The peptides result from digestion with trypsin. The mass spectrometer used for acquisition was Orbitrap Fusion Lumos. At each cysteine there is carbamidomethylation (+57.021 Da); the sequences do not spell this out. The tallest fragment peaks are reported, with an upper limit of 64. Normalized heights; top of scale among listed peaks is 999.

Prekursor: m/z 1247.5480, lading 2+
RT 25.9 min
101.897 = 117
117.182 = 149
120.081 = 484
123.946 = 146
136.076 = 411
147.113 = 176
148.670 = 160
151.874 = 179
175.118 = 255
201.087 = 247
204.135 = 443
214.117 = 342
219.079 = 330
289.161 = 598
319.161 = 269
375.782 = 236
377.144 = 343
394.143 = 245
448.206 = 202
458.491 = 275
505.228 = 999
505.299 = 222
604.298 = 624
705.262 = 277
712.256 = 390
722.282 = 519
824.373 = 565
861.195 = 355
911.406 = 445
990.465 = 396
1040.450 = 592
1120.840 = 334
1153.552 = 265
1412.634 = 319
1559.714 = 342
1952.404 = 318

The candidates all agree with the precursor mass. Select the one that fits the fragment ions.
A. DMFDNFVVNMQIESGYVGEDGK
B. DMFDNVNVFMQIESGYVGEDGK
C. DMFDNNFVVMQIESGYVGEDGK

Result: B, DMFDNVNVFMQIESGYVGEDGK. Counting the matched b and y ions gives 12 for A, 14 for B and 12 for C.

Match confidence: 0.99
Identified fragments:
505.228 y5
604.298 y6
1040.450 y10
824.373 y8
722.282 b6
120.081 imm F
911.406 y9
204.135 y2
136.076 imm Y
377.144 int(FDN)
1559.714 y14
214.117 int(NV)
219.079 a2
1412.634 y13
705.262 b6-NH3
319.161 y3
1153.552 y11
394.143 b3
448.206 y4
147.113 y1